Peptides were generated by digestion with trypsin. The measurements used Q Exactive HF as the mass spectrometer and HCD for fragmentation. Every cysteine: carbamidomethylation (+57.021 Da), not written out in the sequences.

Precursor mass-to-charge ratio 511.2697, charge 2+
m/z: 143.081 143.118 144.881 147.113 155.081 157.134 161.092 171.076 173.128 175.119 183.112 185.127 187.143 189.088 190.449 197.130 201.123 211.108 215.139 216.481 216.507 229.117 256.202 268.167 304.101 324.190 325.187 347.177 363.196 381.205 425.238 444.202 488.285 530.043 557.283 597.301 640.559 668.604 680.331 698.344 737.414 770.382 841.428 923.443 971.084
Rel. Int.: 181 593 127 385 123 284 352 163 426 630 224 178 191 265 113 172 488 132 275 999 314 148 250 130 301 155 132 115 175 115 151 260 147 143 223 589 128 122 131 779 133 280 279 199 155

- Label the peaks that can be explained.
  y(1)+ +R (175.119), y(3)+ +ST (363.196), y(5)+ +SF (597.301), y(6)+ +T (698.344), b(2)+ +[Gln->pyro-Glu]-QV (211.108), b(3)+ +I (324.190), b(4)+ +T (425.238), y(6)-H2O+ (680.331), a(2)+ (183.112)

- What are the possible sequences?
  [Gln->pyro-Glu]-QVITSFSTR - 99%

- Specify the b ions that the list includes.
  b2, b3 and b4.

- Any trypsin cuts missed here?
  No.